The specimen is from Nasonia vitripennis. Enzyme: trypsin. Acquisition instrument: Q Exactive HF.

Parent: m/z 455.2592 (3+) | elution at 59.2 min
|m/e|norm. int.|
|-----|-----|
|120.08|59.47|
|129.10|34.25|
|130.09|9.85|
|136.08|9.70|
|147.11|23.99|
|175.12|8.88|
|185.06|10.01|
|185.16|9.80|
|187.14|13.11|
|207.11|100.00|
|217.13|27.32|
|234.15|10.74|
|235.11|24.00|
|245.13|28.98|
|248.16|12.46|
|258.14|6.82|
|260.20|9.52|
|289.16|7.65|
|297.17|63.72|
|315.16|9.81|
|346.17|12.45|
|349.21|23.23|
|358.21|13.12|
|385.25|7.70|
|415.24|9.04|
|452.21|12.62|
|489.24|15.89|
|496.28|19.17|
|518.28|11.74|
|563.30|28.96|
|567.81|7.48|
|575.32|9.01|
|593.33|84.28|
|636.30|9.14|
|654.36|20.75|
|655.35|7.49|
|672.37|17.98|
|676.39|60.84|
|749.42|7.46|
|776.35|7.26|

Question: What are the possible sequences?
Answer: EKPFLGVPFTTK, 99%

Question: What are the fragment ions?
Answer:
120.08: imm(F)
129.10: y1-H2O
130.09: y1-NH3
147.11: y1
217.13: internal PF-CO
245.13: internal PF
248.16: y2
258.14: b2
297.17: y5++
346.17: internal PFT
349.21: y3
358.21: internal PFL
415.24: internal PFLG
496.28: y4
575.32: y5-H2O
593.33: y5
654.36: b6-H2O
672.37: b6
749.42: y7

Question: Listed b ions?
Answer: b2 and b6.

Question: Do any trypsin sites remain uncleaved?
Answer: No missed cleavages.

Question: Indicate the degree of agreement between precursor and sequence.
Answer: By calculation the m/z is 455.2589, which means an error of +0.8 ppm.